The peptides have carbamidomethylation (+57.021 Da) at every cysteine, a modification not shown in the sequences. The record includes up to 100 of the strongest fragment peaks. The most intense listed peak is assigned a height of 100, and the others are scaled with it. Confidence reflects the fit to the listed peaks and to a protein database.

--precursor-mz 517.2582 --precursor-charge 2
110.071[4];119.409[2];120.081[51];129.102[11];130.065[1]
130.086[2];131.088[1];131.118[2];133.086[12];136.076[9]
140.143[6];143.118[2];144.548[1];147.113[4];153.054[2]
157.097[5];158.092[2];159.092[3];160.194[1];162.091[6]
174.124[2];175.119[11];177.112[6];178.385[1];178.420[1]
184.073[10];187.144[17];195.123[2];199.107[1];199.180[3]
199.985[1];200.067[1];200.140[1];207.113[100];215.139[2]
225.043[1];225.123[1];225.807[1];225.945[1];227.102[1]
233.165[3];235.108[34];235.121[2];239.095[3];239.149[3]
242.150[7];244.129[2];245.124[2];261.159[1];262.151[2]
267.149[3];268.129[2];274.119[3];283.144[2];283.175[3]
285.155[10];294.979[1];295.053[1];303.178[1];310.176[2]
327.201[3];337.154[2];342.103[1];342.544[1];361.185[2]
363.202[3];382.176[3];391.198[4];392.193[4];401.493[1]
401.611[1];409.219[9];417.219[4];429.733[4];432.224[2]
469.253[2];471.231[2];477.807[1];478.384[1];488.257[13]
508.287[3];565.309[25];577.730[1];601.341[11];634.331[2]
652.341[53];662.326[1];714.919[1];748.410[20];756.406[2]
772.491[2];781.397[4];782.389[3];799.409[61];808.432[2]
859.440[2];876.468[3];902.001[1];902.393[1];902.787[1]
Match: SFFSGVFSR
Match confidence: very strong
Not ruled out: none
Mass error: -1.0 ppm; Intensity explained: 61%; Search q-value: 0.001; Protein match: Origin recognition complex, subunit 3 (A0A0F7SF74); Species: Phaffia rhodozyma; Neutral mass: 1032.502 Da
What each peak is: 207.113 a2 | 799.409 y7 | 652.341 y6 | 120.081 imm F | 235.108 b2 | 565.309 y5 | 175.119 y1 | 129.102 int(GV-28) | 409.219 y3 | 157.097 int(GV) | 781.397 y7-18 | 392.193 y3-17 | 391.198 int(FSGV) | 508.287 y4 | 782.389 y7-17 | 382.176 b3 | 158.092 y1-17 | 634.331 y6-18 | 245.124 y2-17 | 262.151 y2 | 244.129 int(SGV)

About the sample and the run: organism=Phaffia rhodozyma. Sample conditions: strain: CBS 6938; material: cells; time: 12 h culture; extract: K-ε-GG ubiquitin remnant peptide enrichment. Proteolytic enzyme: trypsin. Instrument and fragmentation method: Q Exactive HF-X, HCD.